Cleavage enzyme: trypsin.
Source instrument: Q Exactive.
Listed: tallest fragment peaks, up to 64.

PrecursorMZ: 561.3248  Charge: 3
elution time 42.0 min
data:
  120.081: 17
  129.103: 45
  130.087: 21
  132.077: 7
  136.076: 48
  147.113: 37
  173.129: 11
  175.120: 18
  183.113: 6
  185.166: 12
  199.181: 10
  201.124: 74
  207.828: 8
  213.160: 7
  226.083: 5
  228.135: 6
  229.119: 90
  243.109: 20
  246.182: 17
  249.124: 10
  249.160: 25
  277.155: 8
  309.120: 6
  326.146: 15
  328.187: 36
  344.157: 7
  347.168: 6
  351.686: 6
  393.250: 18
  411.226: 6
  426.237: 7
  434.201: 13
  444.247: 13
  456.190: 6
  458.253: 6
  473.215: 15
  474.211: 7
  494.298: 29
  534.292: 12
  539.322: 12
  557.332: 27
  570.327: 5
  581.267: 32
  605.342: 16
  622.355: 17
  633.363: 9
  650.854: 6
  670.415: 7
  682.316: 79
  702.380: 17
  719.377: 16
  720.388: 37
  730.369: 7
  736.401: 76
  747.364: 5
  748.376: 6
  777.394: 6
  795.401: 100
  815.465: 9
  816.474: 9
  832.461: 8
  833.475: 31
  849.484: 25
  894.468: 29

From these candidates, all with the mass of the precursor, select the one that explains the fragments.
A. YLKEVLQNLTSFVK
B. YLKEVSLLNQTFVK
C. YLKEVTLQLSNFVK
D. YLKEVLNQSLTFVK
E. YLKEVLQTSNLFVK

YLKEVSLLNQTFVK, labeled B.

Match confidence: 99%
Peak identities:
147.11  y1
246.18  y2
393.25  y3
494.30  y4
622.36  y5
736.40  y6
849.48  y7
277.16  b2
534.29  b4
633.36  b5
720.39  b6
833.48  b7
129.10  y1-H2O
130.09  y1-NH3
719.38  y6-NH3
832.46  y7-NH3
702.38  b6-H2O
815.47  b7-H2O
249.16  a2
326.15  int. NQT-H2O
344.16  int. NQT
444.25  int. KEVS
120.08  immonium F
136.08  immonium Y
816.47  b7-H2O iso1